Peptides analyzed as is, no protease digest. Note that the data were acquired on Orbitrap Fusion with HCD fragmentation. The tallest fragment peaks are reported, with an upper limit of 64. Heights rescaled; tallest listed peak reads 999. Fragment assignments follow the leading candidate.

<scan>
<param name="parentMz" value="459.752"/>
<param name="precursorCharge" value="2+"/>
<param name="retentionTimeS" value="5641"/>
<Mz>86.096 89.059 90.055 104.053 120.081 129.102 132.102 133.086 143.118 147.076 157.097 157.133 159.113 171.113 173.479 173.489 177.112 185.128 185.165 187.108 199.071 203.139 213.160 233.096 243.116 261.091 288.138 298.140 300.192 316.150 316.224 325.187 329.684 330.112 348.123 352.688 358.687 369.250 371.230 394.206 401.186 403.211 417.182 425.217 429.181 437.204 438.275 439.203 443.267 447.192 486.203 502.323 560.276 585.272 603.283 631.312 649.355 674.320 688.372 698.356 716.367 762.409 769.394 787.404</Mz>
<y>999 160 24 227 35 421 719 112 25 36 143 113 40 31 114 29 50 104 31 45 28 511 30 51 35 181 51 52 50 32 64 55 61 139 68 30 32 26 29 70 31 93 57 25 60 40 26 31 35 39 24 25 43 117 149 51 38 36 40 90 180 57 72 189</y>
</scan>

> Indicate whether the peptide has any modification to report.
Negative.

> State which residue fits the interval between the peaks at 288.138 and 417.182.
Between the peaks lies a gap of 129.044, matching glutamate (E), for which the residue mass is 129.043.

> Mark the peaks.
immonium L/I = 86.096 | immonium M = 104.053 | a2 = 129.102 | y1 = 132.102 | b2 = 157.097 | internal SV-CO = 159.113 | y2-H2O = 185.128 | internal VI-CO = 185.165 | internal SV = 187.108 | y2 = 203.139 | internal VI = 213.160 | internal ME-CO = 233.096 | internal ME = 261.091 | b3 = 288.138 | internal ESV-H2O = 298.140 | internal SVI = 300.192 | internal ESV = 316.150 | y3 = 316.224 | internal MES-H2O = 330.112 | internal MES = 348.123 | internal SVIA = 371.230 | b4 = 417.182 | internal VMES = 447.192 | b5-H2O = 486.203 | y5 = 502.323 | b6-H2O = 585.272 | b6 = 603.283 | a7 = 688.372 | b7-H2O = 698.356 | b7 = 716.367 | y7 = 762.409 | b8-H2O = 769.394 | b8 = 787.404

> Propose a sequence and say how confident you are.
GVMESVIAL
Confidence: 0.99

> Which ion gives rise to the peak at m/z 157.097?
The peak at m/z 157.097 comes from b2, that is, the first 2 residues (GV), charge 1+.